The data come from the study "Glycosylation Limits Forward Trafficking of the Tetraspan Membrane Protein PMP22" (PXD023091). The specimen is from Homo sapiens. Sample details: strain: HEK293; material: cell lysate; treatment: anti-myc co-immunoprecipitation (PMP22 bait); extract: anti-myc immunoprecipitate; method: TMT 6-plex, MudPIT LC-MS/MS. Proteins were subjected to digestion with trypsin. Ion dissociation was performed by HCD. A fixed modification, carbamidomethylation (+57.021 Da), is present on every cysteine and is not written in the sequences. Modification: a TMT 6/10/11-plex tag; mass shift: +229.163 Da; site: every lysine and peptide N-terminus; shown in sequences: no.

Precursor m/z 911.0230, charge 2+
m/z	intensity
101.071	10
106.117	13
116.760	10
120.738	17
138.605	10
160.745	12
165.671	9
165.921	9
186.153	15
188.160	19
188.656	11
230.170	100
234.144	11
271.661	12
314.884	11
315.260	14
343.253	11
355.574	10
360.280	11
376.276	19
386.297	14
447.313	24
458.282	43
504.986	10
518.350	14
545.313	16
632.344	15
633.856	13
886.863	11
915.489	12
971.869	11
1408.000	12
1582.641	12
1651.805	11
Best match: LDSSPSVSSTLAAK, 99%
PTMs: only the fixed ones; Matched intensity: 49%; Cleavages seen: 8 of 13; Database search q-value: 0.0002; From protein: Treacle protein (TCOF1, Q13428); Location: 1225-1238; Protein's organism: Homo sapiens
Peak assignments: 230.170 is cleaved tag; 315.260 is a1; 343.253 is b1; 376.276 is y1; 447.313 is y2; 458.282 is b2; 518.350 is y3; 545.313 is b3; 632.344 is b4; 915.489 is b7